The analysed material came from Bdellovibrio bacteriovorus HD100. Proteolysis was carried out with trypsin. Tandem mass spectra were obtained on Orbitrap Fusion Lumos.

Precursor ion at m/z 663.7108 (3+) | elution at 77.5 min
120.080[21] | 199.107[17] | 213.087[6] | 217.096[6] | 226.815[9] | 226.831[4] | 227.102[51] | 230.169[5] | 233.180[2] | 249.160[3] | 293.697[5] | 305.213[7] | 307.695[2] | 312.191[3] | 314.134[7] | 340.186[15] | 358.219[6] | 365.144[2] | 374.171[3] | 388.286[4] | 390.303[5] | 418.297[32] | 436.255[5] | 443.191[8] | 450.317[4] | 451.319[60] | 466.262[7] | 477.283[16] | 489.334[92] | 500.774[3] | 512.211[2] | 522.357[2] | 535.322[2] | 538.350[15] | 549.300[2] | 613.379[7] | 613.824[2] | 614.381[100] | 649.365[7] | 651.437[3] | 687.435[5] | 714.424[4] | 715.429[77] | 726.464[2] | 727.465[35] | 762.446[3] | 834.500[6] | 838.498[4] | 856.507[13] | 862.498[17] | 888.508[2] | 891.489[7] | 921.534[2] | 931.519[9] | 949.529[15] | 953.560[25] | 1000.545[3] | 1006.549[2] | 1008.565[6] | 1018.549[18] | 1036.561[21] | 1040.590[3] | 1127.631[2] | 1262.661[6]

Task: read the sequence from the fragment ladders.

The precursor, m/z 663.7108 with charge state 3+, has neutral mass 1988.111 Da.

y-ion series, C-terminus onward, starting at 19.018 (water plus a proton):
y1 451.319: +432.301 = K(+304.21)
y2 614.381: +163.062 = Y
y3 727.465: +113.084 = L/I
y4 856.507: +129.042 = E
y5 953.560: +97.053 = P
y6 1040.590: +87.030 = S
y7 1127.631: +87.041 = S
Final y -> MH+: 861.49 = a gap of unknown composition

The b series is read from the N-terminus and starts from a proton (1.007):
b1 418.297: +417.290 = L/I with the terminal +304.21
b2 489.334: +71.037 = A
b4 715.429: +226.095 = possibly E + P
b5 862.498: +147.069 = F
b6 949.529: +87.031 = S
b7 1036.561: +87.032 = S
b9 1262.661: +226.100 = possibly E + P
Gap from the last b ion to MH+ - H2O: 708.45 = a gap of unknown composition

That gives (+304.21)-LA[gap 226.095]FSSPELYK(+304.21); these steps do not settle the rest. L = Leu or Ile.

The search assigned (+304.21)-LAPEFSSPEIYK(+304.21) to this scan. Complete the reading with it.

PE weighs 226.095, for the gap of 226.095.
Peptide mass: 1988.112 Da (calculated).

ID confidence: 99%
Ions assigned:
* 120.08 = imm. F
* 199.11 = int(PE-CO)
* 227.10 = int(PE)
* 305.21 = tag ion
* 307.70 = y2++
* 314.13 = int(SPE)
* 340.19 = int(PEI)
* 374.17 = int(PEF)
* 390.30 = a1
* 418.30 = b1
* 451.32 = y1
* 477.28 = y5++
* 489.33 = b2
* 614.38 = y2
* 687.44 = a4
* 715.43 = b4
* 727.47 = y3
* 834.50 = a5
* 838.50 = y4-H2O
* 856.51 = y4
* 862.50 = b5
* 921.53 = a6
* 931.52 = b6-H2O
* 949.53 = b6
* 953.56 = y5
* 1008.57 = a7
* 1018.55 = b7-H2O
* 1036.56 = b7
* 1040.59 = y6
* 1127.63 = y7
* 1262.66 = b9